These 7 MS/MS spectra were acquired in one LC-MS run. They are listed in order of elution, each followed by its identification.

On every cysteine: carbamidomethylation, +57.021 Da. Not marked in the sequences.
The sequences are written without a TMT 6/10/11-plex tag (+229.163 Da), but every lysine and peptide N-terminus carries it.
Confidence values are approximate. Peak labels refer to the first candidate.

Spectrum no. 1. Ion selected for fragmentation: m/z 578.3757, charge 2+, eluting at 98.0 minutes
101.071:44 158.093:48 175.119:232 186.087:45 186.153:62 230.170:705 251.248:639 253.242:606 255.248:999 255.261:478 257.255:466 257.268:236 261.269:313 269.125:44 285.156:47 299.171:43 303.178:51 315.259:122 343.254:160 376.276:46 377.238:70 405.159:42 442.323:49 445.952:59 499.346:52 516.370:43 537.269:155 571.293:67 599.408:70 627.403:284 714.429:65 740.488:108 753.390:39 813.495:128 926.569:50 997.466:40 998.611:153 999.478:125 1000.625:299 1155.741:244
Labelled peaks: 230.170 is tag ion, 627.403 is b4, 1155.741 is parent, 175.119 is y1, 343.254 is b1, 813.495 is y7, 315.259 is a1, 740.488 is b5, 599.408 is a4, 714.429 is y6, 499.346 is b3, 303.178 is y2, 442.323 is b2, 158.093 is y1-NH3, 101.071 is imm Q
Proposed peptide: LVGQIIQR [0.99]
Modifications: only the fixed ones; Molecular formula: C49[13C]4H95N14[15N]O13; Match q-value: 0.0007; Measured neutral mass: 1154.737 Da

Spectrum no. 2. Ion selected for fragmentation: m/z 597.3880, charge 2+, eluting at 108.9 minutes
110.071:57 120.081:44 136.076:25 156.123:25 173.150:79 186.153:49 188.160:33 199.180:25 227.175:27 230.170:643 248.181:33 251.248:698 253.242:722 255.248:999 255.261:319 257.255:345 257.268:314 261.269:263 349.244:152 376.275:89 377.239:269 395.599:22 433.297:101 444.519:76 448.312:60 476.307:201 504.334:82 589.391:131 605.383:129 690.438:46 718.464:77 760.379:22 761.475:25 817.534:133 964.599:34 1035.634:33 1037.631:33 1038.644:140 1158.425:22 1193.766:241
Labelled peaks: 230.170 is tag ion, 377.239 is b1, 1193.766 is parent, 476.307 is b2, 349.244 is a1, 817.534 is y6, 589.391 is b3, 605.383 is y4, 433.297 is y2, 376.275 is y1, 504.334 is y3, 718.464 is y5, 448.312 is a2, 690.438 is b4, 120.081 is imm F, 761.475 is b5
Proposed peptide: FVLTAGK [0.99]
Modifications: only the fixed ones; Molecular formula: C51[13C]8H98N10[15N]2O13; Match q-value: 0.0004; Measured neutral mass: 1192.761 Da

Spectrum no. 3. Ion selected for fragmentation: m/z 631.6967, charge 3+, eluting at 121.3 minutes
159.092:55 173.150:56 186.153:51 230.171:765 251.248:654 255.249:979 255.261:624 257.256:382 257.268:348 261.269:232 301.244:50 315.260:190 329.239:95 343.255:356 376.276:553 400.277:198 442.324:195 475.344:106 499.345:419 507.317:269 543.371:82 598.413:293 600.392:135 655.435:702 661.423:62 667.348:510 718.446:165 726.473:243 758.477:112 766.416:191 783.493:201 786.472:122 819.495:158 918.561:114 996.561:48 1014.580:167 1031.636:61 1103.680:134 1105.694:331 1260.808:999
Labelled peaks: 230.171 is tag ion, 655.435 is b5, 376.276 is y1, 667.348 is y3, 499.345 is b3, 598.413 is b4, 507.317 is y2, 726.473 is b6, 783.493 is b7, 400.277 is b2, 766.416 is y4, 1014.580 is b10, 329.239 is b1, 301.244 is a1, 996.561 is b10-H2O
Proposed peptide: VAVVGAGSSGLVCMK [0.99]
Modifications: only the fixed ones; Molecular formula: C76[13C]8H147N19[15N]2O23S2; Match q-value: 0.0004; Measured neutral mass: 1892.068 Da

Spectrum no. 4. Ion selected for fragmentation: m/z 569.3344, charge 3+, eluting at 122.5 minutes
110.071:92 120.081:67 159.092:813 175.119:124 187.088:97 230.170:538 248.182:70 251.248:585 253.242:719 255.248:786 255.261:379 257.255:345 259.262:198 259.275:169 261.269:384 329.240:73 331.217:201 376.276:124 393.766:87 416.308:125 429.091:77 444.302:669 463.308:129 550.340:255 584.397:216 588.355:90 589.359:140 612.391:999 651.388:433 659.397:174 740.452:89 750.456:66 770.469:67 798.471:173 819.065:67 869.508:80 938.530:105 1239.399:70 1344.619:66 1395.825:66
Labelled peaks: 612.391 is b4, 159.092 is imm W, 444.302 is b2, 230.170 is tag ion, 651.388 is y4, 550.340 is y3, 584.397 is a4, 331.217 is b1, 798.471 is b5, 463.308 is y2, 416.308 is a2, 376.276 is y1, 938.530 is b7-H2O, 869.508 is b6, 750.456 is y5
Proposed peptide: TIPAWASVTSSK [0.99]
Modifications: only the fixed ones; Molecular formula: C72[13C]8H130N16[15N]2O22; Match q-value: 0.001; Measured neutral mass: 1704.981 Da

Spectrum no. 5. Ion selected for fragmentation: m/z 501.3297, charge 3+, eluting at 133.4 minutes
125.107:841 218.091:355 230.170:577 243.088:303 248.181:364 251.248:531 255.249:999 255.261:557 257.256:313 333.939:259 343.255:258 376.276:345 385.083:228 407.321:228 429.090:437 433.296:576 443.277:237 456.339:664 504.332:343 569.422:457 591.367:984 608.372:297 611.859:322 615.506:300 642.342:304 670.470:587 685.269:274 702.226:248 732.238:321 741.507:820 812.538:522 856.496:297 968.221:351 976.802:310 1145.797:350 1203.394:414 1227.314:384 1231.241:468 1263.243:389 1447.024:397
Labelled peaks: 591.367 is y4, 741.507 is b5, 456.339 is b2, 670.470 is b4, 230.170 is tag ion, 433.296 is y2, 812.538 is b6, 569.422 is b3, 376.276 is y1, 504.332 is y3, 343.255 is b1
Proposed peptide: LLLTAAVSAGK [0.99]
Modifications: only the fixed ones; Molecular formula: C63[13C]8H126N14[15N]2O18; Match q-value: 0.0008; Measured neutral mass: 1500.967 Da

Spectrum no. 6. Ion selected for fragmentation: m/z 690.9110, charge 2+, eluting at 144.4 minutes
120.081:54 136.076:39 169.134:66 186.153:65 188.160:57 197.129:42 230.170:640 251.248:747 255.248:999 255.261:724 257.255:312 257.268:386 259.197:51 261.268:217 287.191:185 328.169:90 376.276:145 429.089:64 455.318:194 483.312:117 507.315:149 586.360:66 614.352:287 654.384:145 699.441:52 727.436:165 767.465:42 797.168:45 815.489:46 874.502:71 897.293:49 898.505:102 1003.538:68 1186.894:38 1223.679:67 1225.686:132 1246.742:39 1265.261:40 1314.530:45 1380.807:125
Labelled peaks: 230.170 is tag ion, 614.352 is b4, 455.318 is a3, 287.191 is b1, 727.436 is b5, 507.315 is y2, 376.276 is y1, 654.384 is y3, 1380.807 is parent, 483.312 is b3, 898.505 is y5, 328.169 is int. PVM, 874.502 is b6, 586.360 is a4, 120.081 is imm F, 699.441 is a5, 259.197 is a1, 767.465 is y4
Proposed peptide: GPVMLFMK [0.99]
Modifications: only the fixed ones; Molecular formula: C59[13C]8H111N11[15N]2O13S2; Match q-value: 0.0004; Measured neutral mass: 1379.807 Da

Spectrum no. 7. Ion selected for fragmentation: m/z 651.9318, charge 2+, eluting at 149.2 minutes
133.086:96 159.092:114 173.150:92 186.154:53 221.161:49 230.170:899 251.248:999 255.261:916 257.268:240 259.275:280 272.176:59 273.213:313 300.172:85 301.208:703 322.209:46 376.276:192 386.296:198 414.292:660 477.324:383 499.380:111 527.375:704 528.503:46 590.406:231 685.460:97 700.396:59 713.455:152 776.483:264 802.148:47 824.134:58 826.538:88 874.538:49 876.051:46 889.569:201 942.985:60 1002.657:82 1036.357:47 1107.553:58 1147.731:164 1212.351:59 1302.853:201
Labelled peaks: 230.170 is tag ion, 527.375 is b3, 301.208 is b1, 414.292 is b2, 477.324 is y2, 273.213 is a1, 776.483 is y4, 590.406 is y3, 889.569 is y5, 1302.853 is parent, 386.296 is a2, 376.276 is y1, 713.455 is b4, 159.092 is imm W, 499.380 is a3, 685.460 is a4, 826.538 is b5, 300.172 is int. LW, 1002.657 is y6, 272.176 is int. LW-CO
Proposed peptide: ALLWLTK [0.99]
Modifications: only the fixed ones; Molecular formula: C58[13C]8H109N11[15N]2O13; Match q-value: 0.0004; Measured neutral mass: 1301.849 Da

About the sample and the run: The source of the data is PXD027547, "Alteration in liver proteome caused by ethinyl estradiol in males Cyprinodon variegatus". Taxon: Cyprinodon variegatus. Recorded for this sample: run type: fraction series; material: liver; sex: male; TMT mix: 5 ethinyl estradiol 100 ng/L pools and 5 solvent control (DMSO) pools; time: 7 days exposure. Proteins were cut into peptides with trypsin. The experiment used LTQ Orbitrap Elite as its mass spectrometer.